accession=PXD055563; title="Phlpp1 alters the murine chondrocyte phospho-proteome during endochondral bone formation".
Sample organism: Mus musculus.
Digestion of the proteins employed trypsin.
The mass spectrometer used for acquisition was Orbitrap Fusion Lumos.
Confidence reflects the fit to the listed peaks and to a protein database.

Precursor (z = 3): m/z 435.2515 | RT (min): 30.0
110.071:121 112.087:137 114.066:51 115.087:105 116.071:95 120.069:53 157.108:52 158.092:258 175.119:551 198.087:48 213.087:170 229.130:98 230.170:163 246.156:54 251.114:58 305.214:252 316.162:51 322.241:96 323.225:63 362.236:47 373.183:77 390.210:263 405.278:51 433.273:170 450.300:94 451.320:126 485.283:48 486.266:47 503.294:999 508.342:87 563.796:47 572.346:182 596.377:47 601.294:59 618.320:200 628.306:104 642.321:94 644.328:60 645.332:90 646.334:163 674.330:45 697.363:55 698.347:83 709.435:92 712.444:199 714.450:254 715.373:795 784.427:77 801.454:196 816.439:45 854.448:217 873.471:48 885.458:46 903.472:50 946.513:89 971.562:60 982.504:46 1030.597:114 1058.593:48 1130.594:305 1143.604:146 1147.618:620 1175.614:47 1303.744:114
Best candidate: [TMTpro]-QRPDLGSAR
Assignment confidence: secure, 99%
Alternatives: -
Elemental formula: C48[13C]7H95N17[15N]2O17 | Calculated mass: 1302.7329 Da | Precursor error: -0.2 ppm | Bonds covered: 8 of 8 | Protein match: DNA replication licensing factor MCM4 (Mcm4, P49717) | Protein positions: 113-121 | Protein's organism: Mus musculus | Stretches of unproven order: none
Peaks accounted for:
y(1)+ 175.119
y(2)+ 246.156
y(4)+ 390.210
y(5)+ 503.294
y(6)+ 618.320
y(7)+ 715.373
b(1)+ 433.273
b(4)+ 801.454
b(6)+ 971.562
b(7)+ 1058.593
y(1)-H2O+ 157.108
y(1)-NH3+ 158.092
y(2)-NH3+ 229.130
y(3)-NH3+ 316.162
y(4)-NH3+ 373.183
y(5)-H2O+ 485.283
y(5)-NH3+ 486.266
y(6)-NH3+ 601.294
y(7)-H2O+ 697.363
y(7)-NH3+ 698.347
y(8)-NH3+ 854.448
b(2)-NH3+ 572.346
b(4)-NH3+ 784.427
a(1)+ 405.278
a(7)+ 1030.597
precursor+ 1303.744
PD internal 213.087
immonium R-NH3 112.087
whole tag 305.214